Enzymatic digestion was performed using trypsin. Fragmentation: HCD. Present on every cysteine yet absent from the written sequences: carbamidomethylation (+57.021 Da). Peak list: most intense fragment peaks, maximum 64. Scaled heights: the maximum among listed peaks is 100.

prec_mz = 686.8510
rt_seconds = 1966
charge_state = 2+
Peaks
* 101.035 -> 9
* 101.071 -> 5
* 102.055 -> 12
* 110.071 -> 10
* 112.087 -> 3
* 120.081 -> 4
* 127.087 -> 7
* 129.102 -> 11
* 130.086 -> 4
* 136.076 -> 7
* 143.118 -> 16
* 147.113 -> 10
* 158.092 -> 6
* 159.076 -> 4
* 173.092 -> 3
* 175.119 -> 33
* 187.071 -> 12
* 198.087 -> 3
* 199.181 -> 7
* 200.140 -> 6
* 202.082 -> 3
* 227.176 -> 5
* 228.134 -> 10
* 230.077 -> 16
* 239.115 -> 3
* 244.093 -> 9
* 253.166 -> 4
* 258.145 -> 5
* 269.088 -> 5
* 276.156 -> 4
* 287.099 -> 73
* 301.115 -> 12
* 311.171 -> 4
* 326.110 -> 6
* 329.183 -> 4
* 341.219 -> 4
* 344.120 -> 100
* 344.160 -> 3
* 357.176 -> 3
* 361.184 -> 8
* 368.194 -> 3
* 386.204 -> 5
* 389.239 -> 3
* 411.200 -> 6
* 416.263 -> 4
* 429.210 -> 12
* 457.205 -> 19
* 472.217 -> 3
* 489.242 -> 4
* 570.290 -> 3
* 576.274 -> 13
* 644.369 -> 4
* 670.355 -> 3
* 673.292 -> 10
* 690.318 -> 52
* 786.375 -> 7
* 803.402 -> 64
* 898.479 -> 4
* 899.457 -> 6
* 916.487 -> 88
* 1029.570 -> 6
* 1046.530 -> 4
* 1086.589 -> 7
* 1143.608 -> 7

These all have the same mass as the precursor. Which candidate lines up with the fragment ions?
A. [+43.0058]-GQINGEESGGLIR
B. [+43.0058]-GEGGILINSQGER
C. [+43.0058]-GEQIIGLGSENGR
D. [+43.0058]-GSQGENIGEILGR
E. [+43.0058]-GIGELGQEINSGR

Option B. Per candidate, the matched b and y ions number 2 for A, 16 for B, 5 for C, 3 for D and 4 for E.

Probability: 0.99
Peak labels: b(1) (101.04), imm(Q) (101.07), imm(E) (102.06), imm(R-NH3) (112.09), y(1)-NH3 (158.09), internal EG-CO (159.08), y(1) (175.12), internal EG (187.07), internal IL-CO (199.18), internal IN-CO (200.14), a(2) (202.08), internal IL (227.18), internal IN (228.13), b(2) (230.08), internal EGG (244.09), b(3)-H2O (269.09), b(3) (287.10), b(4)-H2O (326.11), internal LIN (341.22), b(4) (344.12), y(3)-NH3 (344.16), internal EGGI (357.18), y(3) (361.18), a(5) (429.21), b(5) (457.21), y(4)-NH3 (472.22), y(4) (489.24), b(6) (570.29), y(5) (576.27), y(6)-NH3 (673.29), y(6) (690.32), y(7)-NH3 (786.38), y(7) (803.40), y(8)-H2O (898.48), y(8)-NH3 (899.46), y(8) (916.49), y(9) (1029.57), y(10) (1086.59), y(11) (1143.61)